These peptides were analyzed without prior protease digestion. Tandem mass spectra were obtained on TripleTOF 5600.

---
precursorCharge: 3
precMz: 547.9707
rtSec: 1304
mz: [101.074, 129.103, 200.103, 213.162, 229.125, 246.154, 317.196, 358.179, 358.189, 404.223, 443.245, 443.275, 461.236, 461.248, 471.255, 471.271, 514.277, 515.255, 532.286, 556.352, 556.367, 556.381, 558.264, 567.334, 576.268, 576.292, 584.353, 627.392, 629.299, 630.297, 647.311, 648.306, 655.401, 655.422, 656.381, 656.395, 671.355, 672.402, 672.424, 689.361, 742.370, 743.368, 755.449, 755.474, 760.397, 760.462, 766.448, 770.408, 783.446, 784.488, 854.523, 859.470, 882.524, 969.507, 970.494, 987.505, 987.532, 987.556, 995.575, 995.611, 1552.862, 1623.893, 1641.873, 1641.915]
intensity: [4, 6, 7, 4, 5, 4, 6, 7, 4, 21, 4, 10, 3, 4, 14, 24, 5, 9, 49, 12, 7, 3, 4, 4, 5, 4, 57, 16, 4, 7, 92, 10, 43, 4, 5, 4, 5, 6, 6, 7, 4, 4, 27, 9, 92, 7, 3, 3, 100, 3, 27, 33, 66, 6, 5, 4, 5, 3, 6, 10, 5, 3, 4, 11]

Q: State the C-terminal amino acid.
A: The residue is alanine (A).

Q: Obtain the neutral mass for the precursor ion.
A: 1640.890 Da, obtained as 3 × (m/z − 1.00728).

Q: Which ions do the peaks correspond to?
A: y2 +RA = 246.154, y3 +A = 317.196, y4 +S = 404.223, y5 +Q = 532.286, y6 +D = 647.311, y7 +L = 760.397, y8 +V = 859.470, y9 +Q = 987.532, b3 +RNS = 358.179, b4 +I = 471.271, b5 +L = 584.353, b6 +A = 655.401, b7 +Q = 783.446, b8 +V = 882.524, b9 +L = 995.611, b14 = 1552.862, y2-NH3 = 229.125, y5-H2O = 514.277, y5-NH3 = 515.255, y6-H2O = 629.299, y7-H2O = 742.370, y7-NH3 = 743.368, y9-H2O = 969.507, y9-NH3 = 970.494, b5-NH3 = 567.334, a4 = 443.275, a6 = 627.392, a8 = 854.523, p = 1641.915, AQ internal = 200.103, VL internal = 213.162

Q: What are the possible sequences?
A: RNSILAQVLDQSARA
Certainty: 99%

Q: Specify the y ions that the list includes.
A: y2, y3, y4, y5, y6, y7, y8 and y9.

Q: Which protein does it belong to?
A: Programmed cell death protein 5 (PDCD5, O14737), residues 40 to 54.